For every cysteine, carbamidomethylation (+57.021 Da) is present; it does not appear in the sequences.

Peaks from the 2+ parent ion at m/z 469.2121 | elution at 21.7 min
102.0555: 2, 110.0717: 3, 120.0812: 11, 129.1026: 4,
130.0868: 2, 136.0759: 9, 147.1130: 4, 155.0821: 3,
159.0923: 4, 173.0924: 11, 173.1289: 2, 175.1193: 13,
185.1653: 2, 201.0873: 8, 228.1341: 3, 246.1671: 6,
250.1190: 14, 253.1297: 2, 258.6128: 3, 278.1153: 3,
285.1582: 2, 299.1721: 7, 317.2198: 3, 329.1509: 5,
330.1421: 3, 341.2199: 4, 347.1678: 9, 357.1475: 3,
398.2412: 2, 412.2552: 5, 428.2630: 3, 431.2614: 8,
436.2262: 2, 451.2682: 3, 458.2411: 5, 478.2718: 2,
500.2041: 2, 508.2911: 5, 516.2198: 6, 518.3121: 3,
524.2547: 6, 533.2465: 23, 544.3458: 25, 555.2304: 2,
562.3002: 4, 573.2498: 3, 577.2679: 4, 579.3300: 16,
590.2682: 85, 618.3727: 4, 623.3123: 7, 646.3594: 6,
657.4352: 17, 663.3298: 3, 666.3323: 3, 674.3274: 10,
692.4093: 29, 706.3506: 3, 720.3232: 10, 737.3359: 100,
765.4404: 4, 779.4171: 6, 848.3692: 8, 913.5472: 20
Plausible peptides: {"AEFGWGDR": "confident, 99%"}
Chemical formula: C42H56N12O13
Calculated mass: 936.4090 Da
Error: +0.7 ppm
Bonds covered: 5 of 7
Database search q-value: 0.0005
Source protein: Acyltransferase (PPAR00522_LOCUS7113, A0A7S0YBA9)
Annotated peaks: 102.06 immonium E, 120.08 immonium F, 159.09 immonium W, 173.09 a2, 175.12 y1, 201.09 b2, 258.61 y4-NH3²⁺, 330.14 b3-H2O, 347.17 y3, 516.22 y4-NH3, 533.25 y4, 573.25 b5-H2O, 590.27 y5, 737.34 y6, 848.37 y7-H2O

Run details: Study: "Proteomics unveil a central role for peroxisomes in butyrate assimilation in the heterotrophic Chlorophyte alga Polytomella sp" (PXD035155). The sample under study is from Polytomella sp. SAG 198.80. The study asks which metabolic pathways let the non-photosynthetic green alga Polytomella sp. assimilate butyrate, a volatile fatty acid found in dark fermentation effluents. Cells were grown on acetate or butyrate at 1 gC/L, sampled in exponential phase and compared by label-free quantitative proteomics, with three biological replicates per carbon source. Conditions of this sample: strain: SAG 198.80; material: cells; medium: HAP medium with acetate (1 gC/L); time: exponential growth phase. Enzyme used for proteolysis: trypsin. MS/MS acquired on Q Exactive HF.